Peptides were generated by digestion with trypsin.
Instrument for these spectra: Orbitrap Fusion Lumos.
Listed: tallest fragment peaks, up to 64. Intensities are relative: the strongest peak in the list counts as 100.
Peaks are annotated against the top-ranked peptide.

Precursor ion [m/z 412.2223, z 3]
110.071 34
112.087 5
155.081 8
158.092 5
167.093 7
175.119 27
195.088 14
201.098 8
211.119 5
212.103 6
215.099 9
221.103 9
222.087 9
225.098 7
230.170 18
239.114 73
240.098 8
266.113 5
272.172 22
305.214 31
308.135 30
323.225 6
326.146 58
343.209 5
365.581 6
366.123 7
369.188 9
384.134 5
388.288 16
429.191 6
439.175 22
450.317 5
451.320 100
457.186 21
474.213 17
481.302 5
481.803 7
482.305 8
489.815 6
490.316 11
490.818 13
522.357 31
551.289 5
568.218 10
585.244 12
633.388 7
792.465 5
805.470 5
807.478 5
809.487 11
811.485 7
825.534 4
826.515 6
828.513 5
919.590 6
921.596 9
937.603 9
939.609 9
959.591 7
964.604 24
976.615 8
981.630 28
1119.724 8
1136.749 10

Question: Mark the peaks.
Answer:
m/z 451.320: y1
m/z 522.357: y2
m/z 239.114: b2
m/z 326.146: b3
m/z 457.186: b4
m/z 585.244: b5
m/z 633.388: y3-NH3
m/z 221.103: b2-H2O
m/z 308.135: b3-H2O
m/z 439.175: b4-H2O
m/z 568.218: b5-NH3
m/z 211.119: a2
m/z 429.191: a4
m/z 225.098: internal-HS
m/z 110.071: immonium H
m/z 305.214: whole tag

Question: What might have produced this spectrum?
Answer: THSMQQAK(tmtpro)
Estimated confidence: very strong, 99%
Not ruled out: none

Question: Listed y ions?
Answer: y1 and y2.

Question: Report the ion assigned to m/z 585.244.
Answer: You are looking at b5 at m/z 585.244, which corresponds to the first 5 residues (THSMQ), charge 1+.